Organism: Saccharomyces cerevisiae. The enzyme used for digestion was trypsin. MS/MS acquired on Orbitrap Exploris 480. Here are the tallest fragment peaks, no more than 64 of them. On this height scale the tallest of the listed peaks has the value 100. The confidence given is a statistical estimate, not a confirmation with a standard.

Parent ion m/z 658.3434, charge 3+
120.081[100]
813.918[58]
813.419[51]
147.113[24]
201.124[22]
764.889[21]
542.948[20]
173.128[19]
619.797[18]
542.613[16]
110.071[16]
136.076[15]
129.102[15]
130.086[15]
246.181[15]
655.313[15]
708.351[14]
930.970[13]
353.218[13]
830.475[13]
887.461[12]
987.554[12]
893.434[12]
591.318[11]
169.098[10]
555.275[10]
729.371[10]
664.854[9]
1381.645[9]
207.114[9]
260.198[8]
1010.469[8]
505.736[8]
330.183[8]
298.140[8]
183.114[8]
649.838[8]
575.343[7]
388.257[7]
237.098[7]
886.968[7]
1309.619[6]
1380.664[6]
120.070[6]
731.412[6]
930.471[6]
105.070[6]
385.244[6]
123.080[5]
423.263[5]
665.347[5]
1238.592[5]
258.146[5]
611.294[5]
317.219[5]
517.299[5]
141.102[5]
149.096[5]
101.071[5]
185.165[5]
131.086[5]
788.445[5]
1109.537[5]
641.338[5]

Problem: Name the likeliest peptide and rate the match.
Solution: ISFPAEFH[Carbamidomethyl]AQTAVEAAVK (90%)

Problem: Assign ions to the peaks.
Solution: {"101.071": "imm(Q)", "110.071": "imm(H)", "120.081": "imm(F)", "129.102": "y1-18", "130.086": "y1-17", "141.102": "int PA-28", "147.113": "y1", "169.098": "int PA", "173.128": "a2", "183.114": "b2-18", "201.124": "b2", "246.181": "y2", "298.140": "int PAE", "317.219": "y3", "330.183": "b3-18", "388.257": "y4", "517.299": "y5", "542.613": "y15(3+)", "542.948": "y15(3+)+i", "591.318": "y11(2+)", "664.854": "y12(2+)", "729.371": "y13(2+)", "764.889": "y14(2+)", "788.445": "y8", "813.419": "y15(2+)", "813.918": "y15(2+)+i", "930.471": "y17(2+)", "987.554": "y10"}